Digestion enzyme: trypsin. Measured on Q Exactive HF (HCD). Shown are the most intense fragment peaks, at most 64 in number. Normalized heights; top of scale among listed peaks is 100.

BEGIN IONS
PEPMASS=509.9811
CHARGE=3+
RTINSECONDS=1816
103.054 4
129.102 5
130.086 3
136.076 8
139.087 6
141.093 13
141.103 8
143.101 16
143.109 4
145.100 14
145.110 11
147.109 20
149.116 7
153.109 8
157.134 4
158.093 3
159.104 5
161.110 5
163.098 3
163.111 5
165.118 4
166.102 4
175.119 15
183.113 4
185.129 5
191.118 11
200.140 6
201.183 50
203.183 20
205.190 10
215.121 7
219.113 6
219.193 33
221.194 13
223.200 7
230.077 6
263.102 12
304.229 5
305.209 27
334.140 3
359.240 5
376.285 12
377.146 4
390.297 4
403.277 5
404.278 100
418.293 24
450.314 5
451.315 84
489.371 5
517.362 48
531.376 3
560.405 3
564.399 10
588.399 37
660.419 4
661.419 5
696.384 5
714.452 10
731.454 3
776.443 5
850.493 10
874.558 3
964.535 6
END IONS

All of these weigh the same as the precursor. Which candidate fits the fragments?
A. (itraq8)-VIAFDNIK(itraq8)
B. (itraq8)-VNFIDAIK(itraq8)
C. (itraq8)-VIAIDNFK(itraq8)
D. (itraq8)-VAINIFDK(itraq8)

The answer is A, (itraq8)-VIAFDNIK(itraq8).

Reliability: 0.99
Explained peaks: y1 451.315, y2 564.399, b1 404.278, b2 517.362, b3 588.399, b5 850.493, b6 964.535, y3-NH3 661.419, y4-NH3 776.443, a1 376.285, a2 489.371, a3 560.405, int(IA-CO) 157.134, int(IA) 185.129, int(AF-CO) 191.118, int(AF) 219.113, int(DN) 230.077, int(FD) 263.102, int(AFD) 334.140, int(FDN) 377.146, intact tag 305.209